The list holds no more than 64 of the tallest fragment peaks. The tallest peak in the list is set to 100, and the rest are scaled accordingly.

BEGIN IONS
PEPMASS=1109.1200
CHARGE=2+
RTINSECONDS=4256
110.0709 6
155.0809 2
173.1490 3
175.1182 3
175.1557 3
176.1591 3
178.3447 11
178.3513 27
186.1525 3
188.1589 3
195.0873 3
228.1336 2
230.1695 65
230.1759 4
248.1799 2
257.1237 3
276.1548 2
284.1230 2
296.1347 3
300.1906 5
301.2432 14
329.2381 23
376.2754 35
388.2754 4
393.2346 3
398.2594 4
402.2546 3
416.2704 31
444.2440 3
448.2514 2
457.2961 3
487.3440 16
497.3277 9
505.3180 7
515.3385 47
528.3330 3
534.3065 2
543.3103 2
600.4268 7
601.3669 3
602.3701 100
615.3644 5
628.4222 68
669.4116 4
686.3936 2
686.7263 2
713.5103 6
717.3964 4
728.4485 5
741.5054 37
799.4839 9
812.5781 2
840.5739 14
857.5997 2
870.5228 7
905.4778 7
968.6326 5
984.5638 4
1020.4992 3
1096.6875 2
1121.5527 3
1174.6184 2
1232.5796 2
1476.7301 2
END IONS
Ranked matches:
* (tmt)-VSVLIVQQTDTSDPEK(tmt) - 99%
Modifications: a TMT 6/10/11-plex tag on the N-terminus and a TMT 6/10/11-plex tag on K16
Formula: C91[13C]8H167N21[15N]2O33
Calculated mass: 2216.2306 Da
Error: -2.3 ppm
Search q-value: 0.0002
Protein: Ran GTPase-activating protein 1 (Rangap1, P46061)
Protein positions: 455-470
Observed mass: 2216.225 Da
Labelled peaks:
376.2754	y1 +K(tmt)
505.3180	y2 +E
602.3701	y3 +P
717.3964	y4 +D
905.4778	y6 +TS
1020.4992	y7 +D
1121.5527	y8 +T
1476.7301	y11 +VQQ
329.2381	b1 +(tmt)-V
416.2704	b2 +S
515.3385	b3 +V
628.4222	b4 +L
741.5054	b5 +I
840.5739	b6 +V
968.6326	b7 +Q
1096.6875	b8 +Q
1232.5796	y9-NH3
398.2594	b2-H2O
497.3277	b3-H2O
301.2432	a1
388.2754	a2
487.3440	a3
600.4268	a4
713.5103	a5
812.5781	a6
228.1336	internal VQ
257.1237	internal QQ
300.1906	internal SVL
230.1695	tag ion

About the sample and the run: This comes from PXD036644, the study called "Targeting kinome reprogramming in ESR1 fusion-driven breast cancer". Species listed for the study: Homo sapiens and Mus musculus. Recorded for this sample: material: patient-derived xenograft tumor; clinical group: ER-positive breast cancer; fraction: 05. Digest: trypsin. For these measurements the instrument was LTQ Orbitrap and fragmentation was done by HCD.